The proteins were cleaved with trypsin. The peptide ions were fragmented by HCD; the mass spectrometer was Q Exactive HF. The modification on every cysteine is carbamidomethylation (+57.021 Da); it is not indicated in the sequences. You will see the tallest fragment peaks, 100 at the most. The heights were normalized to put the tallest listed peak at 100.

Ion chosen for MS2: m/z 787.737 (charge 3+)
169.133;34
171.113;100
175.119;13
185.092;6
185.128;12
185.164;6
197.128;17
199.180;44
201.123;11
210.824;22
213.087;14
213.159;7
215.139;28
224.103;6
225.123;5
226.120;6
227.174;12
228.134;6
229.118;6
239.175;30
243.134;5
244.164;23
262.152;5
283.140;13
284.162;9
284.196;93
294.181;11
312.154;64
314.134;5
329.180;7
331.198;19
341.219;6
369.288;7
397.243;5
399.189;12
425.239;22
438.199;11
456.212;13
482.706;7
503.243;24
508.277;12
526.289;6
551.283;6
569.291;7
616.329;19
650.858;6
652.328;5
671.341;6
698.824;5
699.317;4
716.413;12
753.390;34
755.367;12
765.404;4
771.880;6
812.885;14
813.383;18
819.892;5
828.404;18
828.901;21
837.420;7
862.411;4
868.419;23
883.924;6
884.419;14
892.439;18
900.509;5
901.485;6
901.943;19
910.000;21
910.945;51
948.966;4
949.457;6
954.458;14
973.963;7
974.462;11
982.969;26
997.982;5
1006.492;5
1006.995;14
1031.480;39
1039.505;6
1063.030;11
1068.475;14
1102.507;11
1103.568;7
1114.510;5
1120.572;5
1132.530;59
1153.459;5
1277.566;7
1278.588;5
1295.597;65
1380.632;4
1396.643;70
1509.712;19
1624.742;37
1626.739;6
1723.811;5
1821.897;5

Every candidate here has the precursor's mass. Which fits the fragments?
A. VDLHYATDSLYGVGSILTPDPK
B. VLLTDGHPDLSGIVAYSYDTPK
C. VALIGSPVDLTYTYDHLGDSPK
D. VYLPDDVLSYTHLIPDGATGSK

C

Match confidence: 99%
Labelled peaks:
244.164,y2
331.198,y3
503.243,y5
616.329,y6
753.390,y7
868.419,y8
1031.480,y9
1132.530,y10
1295.597,y11
1396.643,y12
698.824,y12^2
1509.712,y13
755.367,y13^2
1624.742,y14
812.885,y14^2
1723.811,y15
862.411,y15^2
910.945,y16^2
954.458,y17^2
982.969,y18^2
1039.505,y19^2
171.113,b2
284.196,b3
1114.510,y10-18
1277.566,y11-18
1278.588,y11-17
901.943,y16-18^2
973.963,y18-18^2
974.462,y18-17^2
1006.995,b19-18^2
169.133,internal-PV-28
185.092,internal-SP
185.128,internal-AL
197.128,internal-PV
199.180,internal-LI-28
201.123,internal-DL-28
215.139,internal-LT
227.174,internal-LI
229.118,internal-DL
284.162,internal-SPV
312.154,internal-PVD
399.189,internal-SPVD
425.239,internal-PVDL
526.289,internal-PVDLT
813.383,y14^2 iso1